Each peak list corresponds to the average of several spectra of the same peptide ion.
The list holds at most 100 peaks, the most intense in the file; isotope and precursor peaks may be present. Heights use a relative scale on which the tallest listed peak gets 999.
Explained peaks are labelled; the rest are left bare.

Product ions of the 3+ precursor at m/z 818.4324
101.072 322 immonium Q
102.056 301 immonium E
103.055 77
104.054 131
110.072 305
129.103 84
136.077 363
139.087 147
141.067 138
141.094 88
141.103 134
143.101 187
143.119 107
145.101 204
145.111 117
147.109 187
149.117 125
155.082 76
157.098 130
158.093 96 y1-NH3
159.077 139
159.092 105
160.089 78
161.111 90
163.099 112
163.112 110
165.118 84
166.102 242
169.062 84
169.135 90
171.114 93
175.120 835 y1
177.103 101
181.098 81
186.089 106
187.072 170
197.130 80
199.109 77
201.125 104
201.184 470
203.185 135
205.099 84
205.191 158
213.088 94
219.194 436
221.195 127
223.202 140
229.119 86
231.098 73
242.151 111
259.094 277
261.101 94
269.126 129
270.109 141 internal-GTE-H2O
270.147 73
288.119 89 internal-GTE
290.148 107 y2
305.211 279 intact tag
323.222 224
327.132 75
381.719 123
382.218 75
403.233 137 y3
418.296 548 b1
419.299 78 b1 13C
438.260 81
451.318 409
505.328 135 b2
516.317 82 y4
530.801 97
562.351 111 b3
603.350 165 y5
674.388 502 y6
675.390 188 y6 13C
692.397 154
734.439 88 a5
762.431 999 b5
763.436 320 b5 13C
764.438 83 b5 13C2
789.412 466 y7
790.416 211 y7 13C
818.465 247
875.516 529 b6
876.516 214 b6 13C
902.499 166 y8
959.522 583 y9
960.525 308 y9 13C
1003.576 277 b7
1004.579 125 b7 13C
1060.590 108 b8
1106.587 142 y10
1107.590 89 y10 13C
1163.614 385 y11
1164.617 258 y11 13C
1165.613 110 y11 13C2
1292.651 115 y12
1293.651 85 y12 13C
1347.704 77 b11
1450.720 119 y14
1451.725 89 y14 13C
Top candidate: [+304.2054]-LSGEALQGTEGFGIDASILDR (prob. 99%)
Modified residues: an iTRAQ 8-plex tag on the N-terminus
Molecular formula: C99[13C]7H173N28[15N]O37
Explained intensity: 54%
Cleavages seen: 19 of 20
Protein match: Uridylate kinase (pyrH, P0A7E9)
Protein positions: 16-36

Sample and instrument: Taxon: Escherichia coli. Fragmentation mode: HCD.